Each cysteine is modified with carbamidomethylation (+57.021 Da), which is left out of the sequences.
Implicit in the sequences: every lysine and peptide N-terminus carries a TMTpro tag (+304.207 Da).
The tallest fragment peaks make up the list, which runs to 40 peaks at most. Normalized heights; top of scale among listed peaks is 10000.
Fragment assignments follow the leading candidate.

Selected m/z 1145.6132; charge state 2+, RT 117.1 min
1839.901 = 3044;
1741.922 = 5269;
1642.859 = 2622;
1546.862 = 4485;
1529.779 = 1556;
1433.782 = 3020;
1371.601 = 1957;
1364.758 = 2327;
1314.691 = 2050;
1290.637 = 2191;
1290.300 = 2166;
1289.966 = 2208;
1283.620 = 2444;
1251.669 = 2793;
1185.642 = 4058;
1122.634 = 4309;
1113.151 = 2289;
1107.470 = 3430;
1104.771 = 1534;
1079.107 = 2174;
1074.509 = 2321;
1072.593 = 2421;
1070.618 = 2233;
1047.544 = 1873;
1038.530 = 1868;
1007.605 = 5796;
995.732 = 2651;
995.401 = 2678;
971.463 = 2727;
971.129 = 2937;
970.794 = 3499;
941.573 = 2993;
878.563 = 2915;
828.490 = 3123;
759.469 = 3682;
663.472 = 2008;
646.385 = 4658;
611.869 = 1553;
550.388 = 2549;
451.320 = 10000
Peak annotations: y(1)+ (451.320), y(2)+ (550.388), b(3)+ (646.385), y(3)+ (663.472), b(4)+ (759.469), b(5)-H3PO4+ (828.490), y(5)+ (878.563), b(6)-H3PO4+ (941.573), y(6)+ (1007.605), b(7)-H3PO4+ (1070.618), y(7)+ (1122.634), b(8)-H3PO4+ (1185.642), y(8)+ (1251.669), b(8)+ (1283.620), b(9)-H3PO4+ (1314.691), y(9)+ (1364.758), y(10)-H3PO4+ (1433.782), b(11)-H3PO4+ (1529.779), y(11)-H3PO4+ (1546.862), b(12)-H3PO4+ (1642.859), b(13)-H3PO4+ (1741.922), b(13)+ (1839.901)
Peptide candidates:
1. NNILS[Phospho]IEDESQLVK (prob. 99%)
Modified residues: phosphorylation on S5; Calculated monoisotopic mass: 2289.2114 Da; Mass error: +0.2 ppm; Backbone bonds with an ion: 10 of 13; Species: Plasmodium falciparum; Residues whose order the peaks leave open: N1-I3, S10-Q11

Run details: Sampled organism(s): Plasmodium falciparum 3D7. Conditions of this sample: strain: 3D7; material: schizonts; treatment: compound 2 for 2 h then washout for 15 min; extract: phosphopeptides (SMOAC TiO2 and Fe-NTA), high pH reversed-phase fraction; tmt mix: PKG-GFP control, pkg T695A and pkg T695E lines (rapamycin treated), 3 biological x 2 technical replicates; fraction: 4. Proteins were cut into peptides with trypsin. Instrument and fragmentation method: Orbitrap Eclipse, CID.